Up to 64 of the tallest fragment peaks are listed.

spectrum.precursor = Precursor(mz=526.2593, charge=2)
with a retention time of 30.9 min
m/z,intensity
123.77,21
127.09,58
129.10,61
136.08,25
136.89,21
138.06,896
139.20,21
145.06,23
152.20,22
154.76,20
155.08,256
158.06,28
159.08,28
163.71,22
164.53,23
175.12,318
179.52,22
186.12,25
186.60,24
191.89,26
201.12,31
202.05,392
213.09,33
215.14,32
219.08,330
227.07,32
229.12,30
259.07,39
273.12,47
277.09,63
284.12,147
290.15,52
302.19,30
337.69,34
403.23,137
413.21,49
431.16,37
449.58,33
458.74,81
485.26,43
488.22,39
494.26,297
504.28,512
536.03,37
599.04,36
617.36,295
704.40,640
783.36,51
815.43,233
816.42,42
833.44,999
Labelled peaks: {"175.12": "y1 +R", "290.15": "y2 +D", "403.23": "y3 +L", "504.28": "y4 +T", "617.36": "y5 +L", "704.40": "y6 +S", "833.44": "y7 +E", "219.08": "b2 +AM[Oxidation]", "273.12": "y2-17", "815.43": "y7-18", "155.08": "b2-64", "284.12": "b3-64", "494.26": "prec-64(2+)", "201.12": "SL internal", "215.14": "LT internal", "229.12": "LD internal", "259.07": "M[Oxidation]E-18 internal", "277.09": "M[Oxidation]E internal"}
Call: AM[Oxidation]ESLTLDR 0.99
Error: +2.4 ppm | Cleavages seen: 7 of 8 | Source protein: Argininosuccinate synthase (argG, A0A2K8U1Y8) | Location: 293-301 | Protein's organism: Candidatus Thiodictyon | Precursor neutral mass: 1050.504 Da | Order not fixed by the main ion series: A1-M2

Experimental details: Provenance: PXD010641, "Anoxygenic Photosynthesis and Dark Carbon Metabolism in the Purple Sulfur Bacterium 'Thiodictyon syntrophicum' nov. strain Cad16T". The biological source of the sample is Candidatus Thiodictyon syntrophicum str. Cad16. Recorded for this sample: strain: Cad16T; genome: GCA_002813775.1; material: cells from in situ dialysis bag culture; medium: autotrophic Pfennig's medium II; setting: Lake Cadagno chemocline, in situ. Digestion: trypsin. The mass spectrometer used was Q Exactive, with HCD as the fragmentation method.